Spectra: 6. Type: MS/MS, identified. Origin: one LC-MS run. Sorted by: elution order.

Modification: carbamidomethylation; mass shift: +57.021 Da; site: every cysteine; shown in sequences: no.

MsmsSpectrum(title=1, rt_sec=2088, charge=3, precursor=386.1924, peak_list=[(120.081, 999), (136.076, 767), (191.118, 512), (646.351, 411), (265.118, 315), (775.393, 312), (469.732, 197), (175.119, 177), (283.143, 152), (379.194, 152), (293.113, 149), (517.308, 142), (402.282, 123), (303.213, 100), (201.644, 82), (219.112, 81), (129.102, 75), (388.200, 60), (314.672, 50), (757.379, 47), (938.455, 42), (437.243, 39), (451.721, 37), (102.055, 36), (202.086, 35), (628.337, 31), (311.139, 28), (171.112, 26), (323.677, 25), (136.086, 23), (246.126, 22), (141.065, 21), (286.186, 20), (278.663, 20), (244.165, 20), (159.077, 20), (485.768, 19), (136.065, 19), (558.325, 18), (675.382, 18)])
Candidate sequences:
- AFYEEDVKR (confidence 99%)
Ion assignments: 175.119 y1, 303.213 y2, 402.282 y3, 201.644 y3++, 517.308 y4, 646.351 y5, 323.677 y5++, 775.393 y6, 388.200 y6++, 938.455 y7, 469.732 y7++, 219.112 b2, 286.186 y2-NH3, 628.337 y5-H2O, 314.672 y5-H2O++, 757.379 y6-H2O, 379.194 y6-H2O++, 191.118 a2, 265.118 int(YE-CO), 283.143 int(FY-CO), 293.113 int(YE), 311.139 int(FY), 102.055 immonium E, 120.081 immonium F, 136.076 immonium Y

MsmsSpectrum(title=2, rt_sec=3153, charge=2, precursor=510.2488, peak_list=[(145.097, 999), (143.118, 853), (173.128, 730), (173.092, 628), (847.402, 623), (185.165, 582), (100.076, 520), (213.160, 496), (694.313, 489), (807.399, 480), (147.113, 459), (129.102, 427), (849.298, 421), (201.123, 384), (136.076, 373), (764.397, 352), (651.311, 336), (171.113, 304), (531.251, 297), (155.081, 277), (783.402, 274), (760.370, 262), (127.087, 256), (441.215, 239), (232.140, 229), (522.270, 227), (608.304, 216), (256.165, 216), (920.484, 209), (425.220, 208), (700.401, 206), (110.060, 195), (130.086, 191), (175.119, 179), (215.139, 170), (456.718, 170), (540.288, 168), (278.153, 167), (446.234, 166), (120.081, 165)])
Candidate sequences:
- ATSGYVFM[Oxidation]K (confidence 99%)
Ion assignments: 147.113 y1, 441.215 y3, 540.288 y4, 760.370 y6, 847.402 y7, 173.092 b2, 129.102 y1-H2O, 130.086 y1-NH3, 783.402 y7-CH4SO, 155.081 b2-H2O, 145.097 a2, 120.081 immonium F, 136.076 immonium Y

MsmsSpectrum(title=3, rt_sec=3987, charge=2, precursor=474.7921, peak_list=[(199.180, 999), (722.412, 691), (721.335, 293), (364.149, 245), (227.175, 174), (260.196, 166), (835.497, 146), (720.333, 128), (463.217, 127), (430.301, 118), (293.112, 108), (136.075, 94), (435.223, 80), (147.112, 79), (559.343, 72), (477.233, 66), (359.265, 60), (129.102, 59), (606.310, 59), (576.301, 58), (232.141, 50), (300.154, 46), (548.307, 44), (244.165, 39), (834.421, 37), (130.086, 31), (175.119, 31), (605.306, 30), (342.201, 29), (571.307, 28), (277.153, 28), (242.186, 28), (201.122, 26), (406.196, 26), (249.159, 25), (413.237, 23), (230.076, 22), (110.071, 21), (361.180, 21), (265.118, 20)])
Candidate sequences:
- IIYEAVLK (confidence 99%)
Ion assignments: 147.112 y1, 260.196 y2, 359.265 y3, 430.301 y4, 559.343 y5, 722.412 y6, 835.497 y7, 227.175 b2, 129.102 y1-H2O, 130.086 y1-NH3, 242.186 y2-H2O, 199.180 a2, 249.159 int(IY-CO), 265.118 int(YE-CO), 277.153 int(IY), 293.112 int(YE), 300.154 int(EAV), 364.149 int(YEA), 406.196 int(IYE), 413.237 int(EAVL), 463.217 int(YEAV), 477.233 int(IYEA), 136.075 immonium Y
Probably mixed in: LIDMLEGR, charge 2, m/z 473.75; its peaks: 175.119 y1, 232.141 y2, 342.201 b3, 361.180 y3, 605.306 y5, 720.333 y6

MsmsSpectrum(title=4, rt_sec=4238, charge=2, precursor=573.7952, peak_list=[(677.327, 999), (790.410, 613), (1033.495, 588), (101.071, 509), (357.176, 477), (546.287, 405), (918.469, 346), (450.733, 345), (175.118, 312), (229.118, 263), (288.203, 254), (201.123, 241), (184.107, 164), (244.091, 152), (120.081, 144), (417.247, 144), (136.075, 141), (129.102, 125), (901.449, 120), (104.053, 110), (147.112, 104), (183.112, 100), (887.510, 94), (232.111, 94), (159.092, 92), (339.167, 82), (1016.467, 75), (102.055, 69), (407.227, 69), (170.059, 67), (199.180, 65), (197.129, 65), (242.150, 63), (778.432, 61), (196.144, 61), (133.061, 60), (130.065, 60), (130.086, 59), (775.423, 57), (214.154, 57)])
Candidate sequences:
- IDQLMEELR (confidence 99%)
Ion assignments: 175.118 y1, 288.203 y2, 417.247 y3, 546.287 y4, 677.327 y5, 339.167 y5++, 790.410 y6, 918.469 y7, 1033.495 y8, 229.118 b2, 357.176 b3, 901.449 y7-NH3, 450.733 y7-H2O++, 1016.467 y8-NH3, 201.123 a2, 214.154 int(QL-CO), 242.150 int(QL), 244.091 int(DQ), 101.071 immonium Q, 102.055 immonium E, 104.053 immonium M

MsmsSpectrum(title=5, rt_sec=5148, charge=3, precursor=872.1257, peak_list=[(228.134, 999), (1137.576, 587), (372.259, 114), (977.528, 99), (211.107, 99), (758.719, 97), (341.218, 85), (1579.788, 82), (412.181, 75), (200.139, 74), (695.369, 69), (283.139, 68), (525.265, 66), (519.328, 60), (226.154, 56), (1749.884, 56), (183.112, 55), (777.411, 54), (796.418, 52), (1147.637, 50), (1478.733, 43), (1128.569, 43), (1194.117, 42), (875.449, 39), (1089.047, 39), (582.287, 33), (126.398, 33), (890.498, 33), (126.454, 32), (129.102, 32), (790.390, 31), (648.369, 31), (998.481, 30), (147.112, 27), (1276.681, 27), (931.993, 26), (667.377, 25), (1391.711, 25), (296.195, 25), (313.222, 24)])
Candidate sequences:
- LNIPGQELGITSDEGLSLEEFPKK (confidence 99%)
Ion assignments: 147.112 y1, 372.259 y3, 519.328 y4, 648.369 y5, 777.411 y6, 890.498 y7, 977.528 y8, 1147.637 y10, 1276.681 y11, 1391.711 y12, 1478.733 y13, 1579.788 y14, 790.390 y14++, 1749.884 y16, 875.449 y16++, 931.993 y17++, 1089.047 y20++, 1137.576 y21++, 758.719 y21+++, 1194.117 y22++, 796.418 y22+++, 228.134 b2, 341.218 b3, 129.102 y1-H2O, 1128.569 y21-H2O++, 211.107 b2-NH3, 200.139 a2, 313.222 a3, 226.154 int(PK), 283.139 int(PGQ), 412.181 int(PGQE), 525.265 int(PGQEL), 582.287 int(PGQELG)

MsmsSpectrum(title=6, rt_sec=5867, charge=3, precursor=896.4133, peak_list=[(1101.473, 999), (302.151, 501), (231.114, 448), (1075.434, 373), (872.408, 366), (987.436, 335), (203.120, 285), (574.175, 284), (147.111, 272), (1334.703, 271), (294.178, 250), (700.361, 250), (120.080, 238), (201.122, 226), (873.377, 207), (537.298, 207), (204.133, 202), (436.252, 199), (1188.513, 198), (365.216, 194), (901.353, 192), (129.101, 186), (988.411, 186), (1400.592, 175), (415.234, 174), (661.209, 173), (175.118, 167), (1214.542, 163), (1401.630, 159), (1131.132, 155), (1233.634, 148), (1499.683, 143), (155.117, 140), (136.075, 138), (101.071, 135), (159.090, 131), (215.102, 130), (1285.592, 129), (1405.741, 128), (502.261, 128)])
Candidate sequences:
- VMALSPDMDDIVDAINDGDYTAAFK (confidence 99%)
Ion assignments: 147.111 y1, 294.178 y2, 365.216 y3, 436.252 y4, 537.298 y5, 700.361 y6, 872.408 y8, 987.436 y9, 1101.473 y10, 1285.592 y12, 1499.683 y14, 231.114 b2, 302.151 b3, 415.234 b4, 502.261 b5, 1075.434 b10, 1188.513 b11, 129.101 y1-H2O, 203.120 a2, 201.122 int(LS), 215.102 int(VD), 574.175 int(PDMDD), 120.080 immonium F, 136.075 immonium Y

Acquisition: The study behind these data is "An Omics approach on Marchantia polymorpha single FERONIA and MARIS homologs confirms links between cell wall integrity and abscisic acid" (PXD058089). The sample is from Marchantia polymorpha. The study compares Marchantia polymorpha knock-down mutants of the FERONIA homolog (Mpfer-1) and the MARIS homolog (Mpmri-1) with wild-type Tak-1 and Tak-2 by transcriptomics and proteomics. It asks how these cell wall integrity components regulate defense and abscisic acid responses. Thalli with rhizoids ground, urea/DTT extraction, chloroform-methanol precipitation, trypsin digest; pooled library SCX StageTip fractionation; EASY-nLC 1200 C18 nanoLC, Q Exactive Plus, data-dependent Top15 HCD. Sample details: run type: fraction series; material: thallus with rhizoids; pooled conditions: Tak-1, Tak-2, Mpfer-1, Mpmri-1; extract: strong cation exchange fractionation; fraction: SCX fraction 7. Digestion: trypsin. Fragmentation by HCD; spectra measured on Q Exactive Plus.